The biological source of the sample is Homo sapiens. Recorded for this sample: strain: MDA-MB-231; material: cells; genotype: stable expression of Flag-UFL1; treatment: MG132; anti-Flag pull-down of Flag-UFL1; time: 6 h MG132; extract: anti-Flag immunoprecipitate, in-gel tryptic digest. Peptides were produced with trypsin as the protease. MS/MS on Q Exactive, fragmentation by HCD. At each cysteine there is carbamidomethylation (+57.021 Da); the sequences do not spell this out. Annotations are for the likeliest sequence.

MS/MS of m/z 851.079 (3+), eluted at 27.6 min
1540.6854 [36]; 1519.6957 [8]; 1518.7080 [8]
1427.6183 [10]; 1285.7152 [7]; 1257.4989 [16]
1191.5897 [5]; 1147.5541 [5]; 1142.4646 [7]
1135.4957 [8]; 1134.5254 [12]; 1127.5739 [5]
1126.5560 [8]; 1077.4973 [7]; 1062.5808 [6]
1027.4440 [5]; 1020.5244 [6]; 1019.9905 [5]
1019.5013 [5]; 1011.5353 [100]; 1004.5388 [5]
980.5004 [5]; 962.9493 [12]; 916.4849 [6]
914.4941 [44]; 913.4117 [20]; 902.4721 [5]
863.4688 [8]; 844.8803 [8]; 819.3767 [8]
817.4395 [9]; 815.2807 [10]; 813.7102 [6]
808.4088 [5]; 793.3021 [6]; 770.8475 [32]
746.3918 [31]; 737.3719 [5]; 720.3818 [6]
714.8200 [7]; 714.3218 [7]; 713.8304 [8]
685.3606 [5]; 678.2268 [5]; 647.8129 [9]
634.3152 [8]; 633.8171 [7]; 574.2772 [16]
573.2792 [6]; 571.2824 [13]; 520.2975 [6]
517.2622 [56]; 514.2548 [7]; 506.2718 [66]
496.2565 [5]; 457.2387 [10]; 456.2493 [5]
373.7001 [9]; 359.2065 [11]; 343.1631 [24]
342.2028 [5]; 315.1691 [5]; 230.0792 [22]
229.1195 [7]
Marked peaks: {"y4": 520.2975, "y6 +PE": 746.3918, "y6 2+": 373.7001, "y9 +PPA": 1011.5353, "y9 2+": 506.2718, "y10 +D": 1126.5560, "y14 2+": 844.8803, "y15 2+ +H": 913.4117, "y16 2+ +V": 962.9493, "y19 2+ +DDL": 1134.5254, "b5": 514.2548, "b8 +LVH": 863.4688, "b10 +FD[Cation:Na]": 1147.5541, "b10 2+": 574.2772, "b11 2+ +F": 647.8129, "b13 +MD": 1540.6854, "b13 2+": 770.8475, "b14 2+ +P": 819.3767, "int ID": 229.1195}
Best hit: LGIDDLVHFDFMDPPAPETLMR, carrying a sodium ion in place of a proton (+21.982 Da) at an undetermined site
Reliability: probable
Species: Homo sapiens; Precursor neutral mass: 2550.215 Da